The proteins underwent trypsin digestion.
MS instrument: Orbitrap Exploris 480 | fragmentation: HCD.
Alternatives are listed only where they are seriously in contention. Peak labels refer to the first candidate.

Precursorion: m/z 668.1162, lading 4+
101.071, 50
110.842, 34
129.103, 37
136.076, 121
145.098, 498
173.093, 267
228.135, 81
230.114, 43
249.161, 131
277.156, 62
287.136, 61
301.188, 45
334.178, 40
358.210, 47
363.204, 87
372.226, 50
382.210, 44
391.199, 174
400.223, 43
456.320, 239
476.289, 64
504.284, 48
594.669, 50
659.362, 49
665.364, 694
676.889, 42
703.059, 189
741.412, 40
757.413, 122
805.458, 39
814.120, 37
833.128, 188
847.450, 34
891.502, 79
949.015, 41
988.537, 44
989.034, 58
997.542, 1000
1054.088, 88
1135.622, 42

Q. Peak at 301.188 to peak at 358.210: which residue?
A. Measured gap 57.022 versus residue mass 57.021: a match to glycine (G).

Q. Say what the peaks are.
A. 301.188 is y3+ +PGK, 358.210 is y4+ +G, 676.889 is y14++, 741.412 is y15++ +E, 805.458 is y16++ +K, 891.502 is y18++ +TA, 594.669 is y18+++, 949.015 is y19++ +D, 997.542 is y20++ +P, 665.364 is y20+++, 1054.088 is y21++ +I, 703.059 is y21+++, 1135.622 is y22++ +Y, 757.413 is y22+++, 814.120 is y24+++ +GL, 833.128 is y25+++ +G, 173.093 is b2+ +TA, 230.114 is b3+ +G, 287.136 is b4+ +G, 400.223 is b5+ +L, 129.103 is y1-H2O+, 988.537 is y20-H2O++, 989.034 is y20-NH3++, 382.210 is b5-H2O+, 145.098 is a2+, 372.226 is a5+, 228.135 is internal GGL, 249.161 is internal LY-CO, 277.156 is internal LY, 334.178 is internal GLY, 391.199 is internal GGLY, 136.076 is imm. Y

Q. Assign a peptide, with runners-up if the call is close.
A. {"TAGGLYIPDTAKEKPSRGEVVAAGPGK": 0.99}

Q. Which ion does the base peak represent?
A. Ion y20++ is the peak at m/z 997.542: the last 20 residues (PDTAKEKPSRGEVVAAGPGK), charge 2+.

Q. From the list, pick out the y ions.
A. y3, y4, y14, y15, y16, y18, y19, y20, y21, y22, y24 and y25.

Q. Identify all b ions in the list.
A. b2, b3, b4 and b5.

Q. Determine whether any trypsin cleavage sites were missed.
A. Total missed: 2 (after K12 and R17).